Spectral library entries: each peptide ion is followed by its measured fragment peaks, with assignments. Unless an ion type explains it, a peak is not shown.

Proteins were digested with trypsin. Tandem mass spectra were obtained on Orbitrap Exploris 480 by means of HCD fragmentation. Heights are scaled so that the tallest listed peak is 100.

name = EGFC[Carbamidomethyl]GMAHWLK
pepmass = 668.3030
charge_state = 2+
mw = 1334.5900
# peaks
102.055 (6) a1
110.071 (9) imm(H)
120.081 (100) imm(F)
129.102 (23) y1-H2O
130.086 (7) y1-NH3
133.043 (9) imm(C(cam))
147.113 (14) y1
169.061 (3) b2-H2O
187.071 (6) b2
260.197 (5) y2
334.140 (9) b3
446.276 (6) y3
501.735 (6) y8++
575.269 (4) y9++
603.778 (3) y10++
654.374 (5) y5
659.301 (12) precursor-H2O++
842.433 (16) y7
1002.464 (11) y8
Certainty: 99%

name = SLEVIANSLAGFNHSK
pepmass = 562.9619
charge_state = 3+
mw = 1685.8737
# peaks
102.055 (4) imm(E)
110.071 (3) imm(H)
120.081 (23) imm(F)
129.102 (4) y1-H2O
147.112 (3) y1
173.128 (100) a2
183.112 (4) b2-H2O
201.123 (50) b2
234.145 (3) y2
299.171 (3) internal-IAN
324.192 (4) internal-LEV-H2O
330.166 (13) b3
342.204 (5) internal-LEV
371.199 (4) y3
429.236 (5) b4
485.249 (5) y4
537.773 (5) y10++
564.778 (3) y11-NH3++
573.288 (11) y11++
621.320 (3) y12-NH3++
629.828 (10) y12++
689.335 (22) y6
734.878 (4) y14-H2O++
743.356 (3) y7-NH3
743.886 (5) y14++
760.372 (31) y7
873.459 (10) y8
960.496 (11) y9
1074.534 (11) y10
1128.547 (4) y11-NH3
1145.570 (15) y11
1258.660 (3) y12
Certainty: 99%